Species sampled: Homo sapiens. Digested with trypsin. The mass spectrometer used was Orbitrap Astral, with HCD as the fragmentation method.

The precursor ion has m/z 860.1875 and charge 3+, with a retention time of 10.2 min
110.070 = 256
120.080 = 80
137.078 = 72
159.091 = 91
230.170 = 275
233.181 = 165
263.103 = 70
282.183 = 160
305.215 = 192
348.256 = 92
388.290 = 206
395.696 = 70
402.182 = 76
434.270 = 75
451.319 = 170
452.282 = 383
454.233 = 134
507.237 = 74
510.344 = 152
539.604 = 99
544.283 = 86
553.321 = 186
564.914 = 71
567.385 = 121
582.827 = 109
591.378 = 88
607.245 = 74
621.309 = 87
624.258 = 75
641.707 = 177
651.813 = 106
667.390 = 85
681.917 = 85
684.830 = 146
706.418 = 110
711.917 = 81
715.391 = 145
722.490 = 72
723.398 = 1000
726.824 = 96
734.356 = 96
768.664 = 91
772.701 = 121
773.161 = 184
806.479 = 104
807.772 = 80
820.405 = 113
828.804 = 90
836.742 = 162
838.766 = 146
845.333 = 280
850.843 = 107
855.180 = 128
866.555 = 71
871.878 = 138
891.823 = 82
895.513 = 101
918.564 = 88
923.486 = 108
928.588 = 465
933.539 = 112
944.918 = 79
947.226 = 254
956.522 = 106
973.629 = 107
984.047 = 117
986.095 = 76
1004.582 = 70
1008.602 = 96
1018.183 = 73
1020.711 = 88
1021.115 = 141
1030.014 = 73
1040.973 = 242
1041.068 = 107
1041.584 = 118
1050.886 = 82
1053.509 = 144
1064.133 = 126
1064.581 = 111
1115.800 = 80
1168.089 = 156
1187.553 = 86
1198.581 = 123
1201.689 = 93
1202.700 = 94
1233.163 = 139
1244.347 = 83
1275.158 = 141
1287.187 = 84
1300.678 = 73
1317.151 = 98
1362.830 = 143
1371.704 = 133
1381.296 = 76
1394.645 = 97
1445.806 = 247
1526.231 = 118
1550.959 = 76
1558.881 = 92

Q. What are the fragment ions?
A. 451.319 y1, 567.385 y4^2, 1362.830 y6, 681.917 y6^2, 928.588 y11^2, 986.095 y12^2, 1064.133 y14^2, 452.282 b1, 723.398 b4, 1004.582 b7, 1445.806 b11, 1558.881 b12, 282.183 internal-PAL, 110.070 immonium H, 120.080 immonium F, 305.215 intact tag

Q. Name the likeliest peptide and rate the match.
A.
1. [TMTpro]-FVGDPALVLNDIHK[TMTpro]K[TMTpro] (confident)

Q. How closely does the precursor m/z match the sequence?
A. The theoretical value, m/z 860.1894, yields a relative error of -2.2 ppm.

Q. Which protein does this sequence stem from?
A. Dystroglycan 1 (DAG1, Q14118), residues 612 to 626.

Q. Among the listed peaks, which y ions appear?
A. y1, y4, y6, y11, y12 and y14.

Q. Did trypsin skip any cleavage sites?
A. 1 missed: after K14.